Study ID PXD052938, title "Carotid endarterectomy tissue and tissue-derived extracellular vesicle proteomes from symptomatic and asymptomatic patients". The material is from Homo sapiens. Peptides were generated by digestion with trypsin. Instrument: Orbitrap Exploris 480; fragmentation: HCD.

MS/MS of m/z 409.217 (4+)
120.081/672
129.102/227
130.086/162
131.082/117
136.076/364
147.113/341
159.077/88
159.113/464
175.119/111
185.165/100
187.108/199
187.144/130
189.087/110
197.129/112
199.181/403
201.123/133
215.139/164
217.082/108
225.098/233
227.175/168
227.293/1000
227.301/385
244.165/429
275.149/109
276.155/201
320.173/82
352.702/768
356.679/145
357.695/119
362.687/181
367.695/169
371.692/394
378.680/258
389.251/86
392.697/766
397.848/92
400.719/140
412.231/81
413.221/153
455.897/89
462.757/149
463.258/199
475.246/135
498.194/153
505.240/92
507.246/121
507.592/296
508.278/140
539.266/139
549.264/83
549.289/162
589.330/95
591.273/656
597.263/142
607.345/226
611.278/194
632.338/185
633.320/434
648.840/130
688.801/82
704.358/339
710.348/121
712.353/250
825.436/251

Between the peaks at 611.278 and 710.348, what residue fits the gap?
A residue mass of 99.068, that of valine (V), matches the observed gap of 99.070.

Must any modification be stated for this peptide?
No modifications to list.

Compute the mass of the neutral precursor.
1632.839 Da. Working: subtract the proton mass 1.00728 from the m/z, then multiply by 4.

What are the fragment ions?
147.11,y1 +K
412.23,y3 +QH
549.29,y4 +H
275.15,y4^2+
712.35,y5 +Y
356.68,y5^2+
825.44,y6 +L
413.22,y6^2+
462.76,y7^2+ +V
648.84,y11^2+
507.59,y13^3+ +SH
201.12,b2 +LS
611.28,b6
710.35,b7 +V
129.10,y1-18
130.09,y1-17
320.17,b3-18
136.08,immonium Y

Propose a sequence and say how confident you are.
1. LSHASDVVLYHQHK (confidence 99%)